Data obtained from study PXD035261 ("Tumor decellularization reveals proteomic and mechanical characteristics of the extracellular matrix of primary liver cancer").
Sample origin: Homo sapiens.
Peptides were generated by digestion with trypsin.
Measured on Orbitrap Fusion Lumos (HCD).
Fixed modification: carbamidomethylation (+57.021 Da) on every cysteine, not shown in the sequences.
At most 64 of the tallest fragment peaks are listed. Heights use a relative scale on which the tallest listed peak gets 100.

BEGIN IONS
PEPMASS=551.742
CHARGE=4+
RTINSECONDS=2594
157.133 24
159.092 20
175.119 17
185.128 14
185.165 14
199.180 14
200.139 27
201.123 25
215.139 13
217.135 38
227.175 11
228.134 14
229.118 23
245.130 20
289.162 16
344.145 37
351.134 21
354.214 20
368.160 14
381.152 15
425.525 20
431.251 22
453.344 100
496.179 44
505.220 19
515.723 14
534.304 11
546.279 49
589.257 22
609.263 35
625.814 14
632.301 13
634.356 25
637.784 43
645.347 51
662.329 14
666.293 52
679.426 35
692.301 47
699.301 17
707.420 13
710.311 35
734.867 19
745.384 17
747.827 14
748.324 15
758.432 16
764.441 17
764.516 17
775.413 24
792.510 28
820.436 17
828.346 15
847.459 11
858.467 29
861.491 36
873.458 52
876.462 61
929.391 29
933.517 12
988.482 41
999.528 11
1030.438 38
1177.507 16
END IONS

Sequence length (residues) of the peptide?
Residue count: 18.

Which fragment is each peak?
m/z 368.160: y2
m/z 505.220: y3
m/z 699.301: y5
m/z 828.346: y6
m/z 929.391: y7
m/z 1030.438: y8
m/z 515.723: y8++
m/z 1177.507: y9
m/z 589.257: y9++
m/z 637.784: y10++
m/z 425.525: y10+++
m/z 666.293: y11++
m/z 747.827: y12++
m/z 381.152: b3
m/z 496.179: b4
m/z 609.263: b5
m/z 710.311: b6
m/z 692.301: b6-H2O
m/z 159.092: imm(W)
m/z 748.324: y12++ isotope

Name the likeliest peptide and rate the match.
DQHDLTYGPFTTEGHHWY (almost certain)